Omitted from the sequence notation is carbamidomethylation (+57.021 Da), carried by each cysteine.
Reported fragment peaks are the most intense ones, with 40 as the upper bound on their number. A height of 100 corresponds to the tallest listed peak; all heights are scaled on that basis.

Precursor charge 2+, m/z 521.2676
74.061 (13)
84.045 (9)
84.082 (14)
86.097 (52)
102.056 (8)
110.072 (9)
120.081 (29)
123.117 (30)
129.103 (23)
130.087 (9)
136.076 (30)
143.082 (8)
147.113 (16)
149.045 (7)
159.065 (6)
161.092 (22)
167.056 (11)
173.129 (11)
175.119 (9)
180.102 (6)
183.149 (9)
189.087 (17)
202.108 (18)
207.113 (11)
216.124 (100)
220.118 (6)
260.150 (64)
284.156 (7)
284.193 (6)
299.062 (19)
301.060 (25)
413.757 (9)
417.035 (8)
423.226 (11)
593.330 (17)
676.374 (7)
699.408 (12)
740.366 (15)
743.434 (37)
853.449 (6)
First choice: TSLM(+15.99)GIFEK
Probability: 99%
Elemental formula: C46H76N10O15S
Precursor mass error: -0.6 ppm
Share of listed intensity explained: 36%
Bonds covered: 5 of 8
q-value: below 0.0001
Source protein: Rab GDP dissociation inhibitor (GDIC1, D8LRP8)
Residues the ladder does not order: T1-S2, G5-I6, F7-E8
Ions assigned:
  74.061 a1
  84.045 imm E-H2O
  84.082 imm K-NH3
  86.097 imm L/I
  102.056 imm E
  120.081 imm F
  129.103 y1-H2O
  130.087 y1-NH3
  147.113 y1
  161.092 a2
  189.087 b2
  423.226 y3
  593.330 y5
  740.366 y6
  853.449 y7

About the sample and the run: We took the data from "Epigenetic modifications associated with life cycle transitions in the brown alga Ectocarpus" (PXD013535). Sample: Ectocarpus siliculosus. The sample: strain: Ec32; material: histones from isolated nuclei; extract: acid-extracted histones, SDS-PAGE gel band, protease digest. Proteolysis was carried out with trypsin. Fragment spectra were generated by HCD and measured on Q Exactive HF-X.